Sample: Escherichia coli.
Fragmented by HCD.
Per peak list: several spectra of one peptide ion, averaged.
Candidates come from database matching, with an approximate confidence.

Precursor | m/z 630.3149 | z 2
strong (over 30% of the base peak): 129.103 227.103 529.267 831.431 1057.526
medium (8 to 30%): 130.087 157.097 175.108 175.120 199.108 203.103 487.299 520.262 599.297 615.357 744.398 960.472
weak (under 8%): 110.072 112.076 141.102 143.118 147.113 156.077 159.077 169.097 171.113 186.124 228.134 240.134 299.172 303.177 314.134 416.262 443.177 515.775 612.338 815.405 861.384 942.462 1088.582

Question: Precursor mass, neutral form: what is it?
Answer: Subtract 1.00728 from the m/z and multiply the result by 2: 1258.615 Da.

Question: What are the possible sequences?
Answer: TTPESEQALQR
Reliability: very high, 99%
Alternatives: -

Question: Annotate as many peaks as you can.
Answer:
- 175.120: y1 +R
- 303.177: y2 +Q
- 416.262: y3 +L
- 487.299: y4 +A
- 615.357: y5 +Q
- 744.398: y6 +E
- 831.431: y7 +S
- 960.472: y8 +E
- 1057.526: y9 +P
- 529.267: y9^2+
- 203.103: b2 +TT
- 942.462: y8-H2O
- 520.262: y9-H2O^2+
- 175.108: a2
- 171.113: TP-CO internal
- 199.108: TP internal
- 227.103: PE internal
- 314.134: PES internal
- 443.177: PESE internal